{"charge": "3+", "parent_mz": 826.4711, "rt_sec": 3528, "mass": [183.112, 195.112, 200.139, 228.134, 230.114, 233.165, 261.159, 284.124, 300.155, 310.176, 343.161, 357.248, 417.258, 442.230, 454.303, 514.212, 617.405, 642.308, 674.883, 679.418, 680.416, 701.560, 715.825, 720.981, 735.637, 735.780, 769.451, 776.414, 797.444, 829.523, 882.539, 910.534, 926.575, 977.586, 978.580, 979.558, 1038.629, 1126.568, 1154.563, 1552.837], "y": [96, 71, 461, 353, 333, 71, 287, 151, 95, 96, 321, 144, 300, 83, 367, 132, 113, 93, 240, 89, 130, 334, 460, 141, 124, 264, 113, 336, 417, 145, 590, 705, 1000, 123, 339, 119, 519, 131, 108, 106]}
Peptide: RLFPPWIKPADTEPPPLLVYK
How sure: fairly high, 90%
Molecular formula: C122H185N27O28; Calculated monoisotopic mass: 2476.3882 Da; Precursor mass error: +1.3 ppm; Explained intensity: 46%; Protein: Pre-mRNA-processing-splicing factor 8 (PRPF8, Q6P2Q9); Location: 934-954
Peaks accounted for:
- 310.176: y2 +YK
- 829.523: y7
- 926.575: y8 +P
- 417.258: b3 +RLF
- 797.444: b6 +PPW
- 910.534: b7 +I
- 1038.629: b8 +K
- 776.414: b13++
- 769.451: a6
- 882.539: a7
- 284.124: int. PAD
- 514.212: int. PADTE
- 617.405: int. PPPLLV

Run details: The sample is from Homo sapiens. Protease for the digest: trypsin. For these measurements the instrument was Q Exactive HF and fragmentation was done by HCD.